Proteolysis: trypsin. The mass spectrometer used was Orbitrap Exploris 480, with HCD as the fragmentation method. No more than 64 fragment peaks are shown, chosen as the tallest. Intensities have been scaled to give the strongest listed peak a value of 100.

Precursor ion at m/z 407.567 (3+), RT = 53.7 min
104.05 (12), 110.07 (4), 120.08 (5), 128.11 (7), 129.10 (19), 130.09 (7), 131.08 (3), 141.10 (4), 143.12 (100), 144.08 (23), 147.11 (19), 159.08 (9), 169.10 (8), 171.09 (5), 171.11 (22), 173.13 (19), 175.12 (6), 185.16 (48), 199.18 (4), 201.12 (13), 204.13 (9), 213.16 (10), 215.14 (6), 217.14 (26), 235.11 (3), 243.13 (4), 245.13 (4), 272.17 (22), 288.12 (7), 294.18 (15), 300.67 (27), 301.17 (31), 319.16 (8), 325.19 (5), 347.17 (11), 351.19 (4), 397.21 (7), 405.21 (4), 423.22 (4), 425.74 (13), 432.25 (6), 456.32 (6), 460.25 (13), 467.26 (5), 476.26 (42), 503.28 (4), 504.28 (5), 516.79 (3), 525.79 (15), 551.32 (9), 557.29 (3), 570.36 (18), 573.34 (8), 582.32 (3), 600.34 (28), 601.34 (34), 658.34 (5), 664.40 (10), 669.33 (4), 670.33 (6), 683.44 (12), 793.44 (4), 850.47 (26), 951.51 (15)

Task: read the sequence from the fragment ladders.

Charge 3+ and m/z 407.567 put the neutral mass of the precursor at 1219.679 Da.

Take water plus a proton (19.018) as the start and read the y series from the C-terminus:
y1 147.11: +128.09 = K
y2 294.18: +147.07 = F
y3 423.22: +129.04 = E
y4 551.32: +128.10 = K
y5 664.40: +113.08 = L/I
y6 793.44: +129.04 = E
y7 850.47: +57.03 = G
y8 951.51: +101.04 = T
Difference between MH+ and the last y ion: 269.18 = a gap that may be L/I + R (this step gives no order)

b ladder, starting at 1.007 for a proton, read from the N-terminus:
b2 171.11: +170.10 = a gap that may be A + V, or G + L/I (this step gives no order)
b(n) 557.29: +386.18 = a gap, not read here

Given the precursor mass, the b ion at 171.11 and the y ion at 951.51 break bonds that are 99.07 apart: V

So far the sequence reads <170.10>VTGELKEFK, with masses in place of the unread parts. Read L as L or I.

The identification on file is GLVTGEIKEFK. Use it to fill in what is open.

170.10: GL, 170.106 by calculation
Its calculated mass is 1219.681 Da, and the precursor gives 1219.679.

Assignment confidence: confident
Labelled peaks: 147.11 [y1] | 294.18 [y2] | 423.22 [y3] | 551.32 [y4] | 664.40 [y5] | 793.44 [y6] | 850.47 [y7] | 425.74 [y7^2] | 951.51 [y8] | 476.26 [y8^2] | 525.79 [y9^2] | 171.11 [b2] | 557.29 [b6] | 129.10 [y1-H2O] | 130.09 [y1-NH3] | 405.21 [y3-H2O] | 467.26 [y8-H2O^2] | 516.79 [y9-H2O^2] | 573.34 [y10-H2O^2] | 143.12 [a2] | 288.12 [int(TGE)] | 120.08 [Imm-F]